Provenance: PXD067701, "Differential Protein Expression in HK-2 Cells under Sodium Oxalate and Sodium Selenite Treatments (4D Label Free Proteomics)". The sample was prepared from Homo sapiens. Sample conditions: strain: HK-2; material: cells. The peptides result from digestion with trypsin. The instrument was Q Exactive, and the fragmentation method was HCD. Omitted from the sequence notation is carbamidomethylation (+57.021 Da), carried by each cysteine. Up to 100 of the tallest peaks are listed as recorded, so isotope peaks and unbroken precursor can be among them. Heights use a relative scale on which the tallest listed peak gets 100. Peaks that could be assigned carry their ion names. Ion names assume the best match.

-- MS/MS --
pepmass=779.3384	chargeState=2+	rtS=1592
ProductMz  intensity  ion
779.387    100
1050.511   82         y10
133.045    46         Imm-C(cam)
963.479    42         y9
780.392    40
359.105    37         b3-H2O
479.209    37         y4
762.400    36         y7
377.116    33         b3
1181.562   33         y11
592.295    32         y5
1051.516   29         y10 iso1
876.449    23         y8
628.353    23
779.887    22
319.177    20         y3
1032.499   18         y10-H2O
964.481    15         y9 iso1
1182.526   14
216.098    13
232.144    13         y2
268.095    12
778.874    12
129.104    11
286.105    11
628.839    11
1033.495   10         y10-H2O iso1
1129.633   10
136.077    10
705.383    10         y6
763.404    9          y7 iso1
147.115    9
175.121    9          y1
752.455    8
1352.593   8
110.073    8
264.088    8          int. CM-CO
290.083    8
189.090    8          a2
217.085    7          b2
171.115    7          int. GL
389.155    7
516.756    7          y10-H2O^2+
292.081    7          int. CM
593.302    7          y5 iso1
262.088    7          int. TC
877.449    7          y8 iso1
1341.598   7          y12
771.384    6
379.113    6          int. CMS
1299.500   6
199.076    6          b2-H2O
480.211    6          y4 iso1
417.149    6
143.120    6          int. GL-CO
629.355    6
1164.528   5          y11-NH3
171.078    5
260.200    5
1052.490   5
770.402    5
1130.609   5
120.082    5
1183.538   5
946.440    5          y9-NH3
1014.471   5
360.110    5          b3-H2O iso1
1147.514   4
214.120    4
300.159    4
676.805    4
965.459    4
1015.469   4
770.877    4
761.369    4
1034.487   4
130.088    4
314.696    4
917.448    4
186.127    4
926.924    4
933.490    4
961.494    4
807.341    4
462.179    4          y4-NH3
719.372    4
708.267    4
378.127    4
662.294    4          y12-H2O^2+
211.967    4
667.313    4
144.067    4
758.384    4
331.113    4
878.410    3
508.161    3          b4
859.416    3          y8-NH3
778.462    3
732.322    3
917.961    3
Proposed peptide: DTCMSSNGLLCSGR
Estimated confidence: 99%
Calculated monoisotopic mass: 1556.6381 Da | Bond coverage: 12 of 13 | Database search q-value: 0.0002 | Measured neutral mass: 1556.662 Da